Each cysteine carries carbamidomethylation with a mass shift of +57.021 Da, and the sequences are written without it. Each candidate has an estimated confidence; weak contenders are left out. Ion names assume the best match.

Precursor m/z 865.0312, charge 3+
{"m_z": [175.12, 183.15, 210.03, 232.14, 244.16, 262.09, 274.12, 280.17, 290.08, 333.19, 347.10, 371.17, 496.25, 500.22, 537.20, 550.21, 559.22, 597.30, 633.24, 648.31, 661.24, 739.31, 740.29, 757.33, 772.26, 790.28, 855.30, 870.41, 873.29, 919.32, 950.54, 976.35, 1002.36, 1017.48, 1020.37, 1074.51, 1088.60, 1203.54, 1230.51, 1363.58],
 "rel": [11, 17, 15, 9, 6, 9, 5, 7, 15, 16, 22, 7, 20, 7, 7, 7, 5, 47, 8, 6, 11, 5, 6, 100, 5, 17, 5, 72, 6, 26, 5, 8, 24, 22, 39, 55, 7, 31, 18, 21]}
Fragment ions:
m/z 175.12: y(1) +R
m/z 232.14: y(2) +G
m/z 333.19: y(3) +T
m/z 496.25: y(4) +Y
m/z 597.30: y(5) +T
m/z 757.33: y(6) +C
m/z 870.41: y(7) +L
m/z 1017.48: y(8) +F
m/z 1074.51: y(9) +G
m/z 1203.54: y(10) +E
m/z 1363.58: y(11) +C
m/z 661.24: b(5)
m/z 790.28: b(6) +E
m/z 919.32: b(7) +E
m/z 1020.37: b(8) +T
m/z 559.22: b(9)++ +P
m/z 1230.51: b(10) +L
m/z 739.31: y(6)-H2O
m/z 1002.36: b(8)-H2O
m/z 550.21: b(9)-H2O++
m/z 633.24: a(5)
m/z 262.09: internal CT
m/z 274.12: internal LC
m/z 290.08: internal CE
m/z 347.10: internal CEG
m/z 371.17: internal PLC
m/z 500.22: internal PLCE
Proposed peptide: FDCTHEETPLCEGFLCTYTGR - high, 99%
PTMs: only the fixed ones
Elemental formula: C110H161N29O38S3
Monoisotopic mass: 2592.0719 Da
Precursor error: -0.1 ppm
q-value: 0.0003
From protein: Complement component C8 beta chain (c8b, A0A1S3R506)
Neutral mass: 2592.072 Da
Residues the ladder does not order: F1-H5

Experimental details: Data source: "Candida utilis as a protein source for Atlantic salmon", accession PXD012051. Organism(s): Salmo salar. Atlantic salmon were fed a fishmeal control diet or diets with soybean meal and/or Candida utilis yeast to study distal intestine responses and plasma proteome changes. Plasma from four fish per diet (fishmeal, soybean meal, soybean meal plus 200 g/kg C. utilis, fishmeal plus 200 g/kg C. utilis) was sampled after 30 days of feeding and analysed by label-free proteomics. Conditions of this sample: material: blood plasma. Proteolysis was carried out with trypsin. The experiment used Q Exactive as its mass spectrometer.